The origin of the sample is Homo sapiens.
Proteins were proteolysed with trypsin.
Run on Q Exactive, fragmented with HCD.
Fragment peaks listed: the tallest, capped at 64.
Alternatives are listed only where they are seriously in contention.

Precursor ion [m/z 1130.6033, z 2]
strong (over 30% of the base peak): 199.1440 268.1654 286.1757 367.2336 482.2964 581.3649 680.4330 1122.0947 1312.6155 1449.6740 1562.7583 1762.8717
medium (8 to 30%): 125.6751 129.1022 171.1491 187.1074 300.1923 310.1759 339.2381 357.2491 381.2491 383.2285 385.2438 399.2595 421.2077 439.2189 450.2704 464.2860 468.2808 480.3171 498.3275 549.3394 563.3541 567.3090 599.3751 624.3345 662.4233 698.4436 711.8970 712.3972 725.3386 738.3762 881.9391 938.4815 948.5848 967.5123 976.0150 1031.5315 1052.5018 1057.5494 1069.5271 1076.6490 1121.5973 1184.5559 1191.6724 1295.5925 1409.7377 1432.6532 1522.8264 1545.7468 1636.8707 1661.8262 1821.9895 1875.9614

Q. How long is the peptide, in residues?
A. 19 amino acid residues.

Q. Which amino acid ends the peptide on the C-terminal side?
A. Lysine (K).

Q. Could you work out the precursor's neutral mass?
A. 2259.192 Da, the result of (m/z minus 1.00728) times 2.

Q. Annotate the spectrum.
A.
ion	m/z
y1-H2O	129.10
a2	171.15
internal VS	187.11
b2	199.14
b3-H2O	268.17
b3	286.18
internal SVL	300.19
y2	310.18
a4	357.25
b4-H2O	367.23
b4	385.24
internal VSVL	399.26
y3-H2O	421.21
y3	439.22
b5-H2O	480.32
b5	498.33
y4	567.31
b6-H2O	581.36
b6	599.38
y5	624.33
b7-H2O	680.43
b7	698.44
y11 2+	725.34
y6	738.38
y14 2+	881.94
y15 2+	938.48
b9	948.58
b17 2+	976.02
y17 2+	1031.53
y8-NH3	1052.50
b18 2+	1057.55
y8	1069.53
b10	1076.65
prec-H2O 2+	1121.60
prec-NH3 2+	1122.09
y9	1184.56
b11	1191.67
y10-NH3	1295.59
y10	1312.62
b12	1409.74
y11-NH3	1432.65
y11	1449.67
b13	1522.83
y12	1562.76
b14	1636.87
y13	1661.83
y14	1762.87
b16	1821.99
y15	1875.96

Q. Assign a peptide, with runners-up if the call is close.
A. VVSVLTVLHQDW[Dioxidation]LNGKEYK
Probability: 90%

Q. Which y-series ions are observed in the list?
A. y2, y3, y4, y5, y6, y8, y9, y10, y11, y12, y13, y14, y15 and y17.

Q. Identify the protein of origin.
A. Immunoglobulin gamma-1 heavy chain (P0DOX5), residues 304 to 322 (other genes whose proteins hold it: 3).

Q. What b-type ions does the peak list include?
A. b2, b3, b4, b5, b6, b7, b9, b10, b11, b12, b13, b14, b16, b17 and b18.

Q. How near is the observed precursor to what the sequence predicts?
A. Calculated m/z: 1130.6022; error: +0.9 ppm.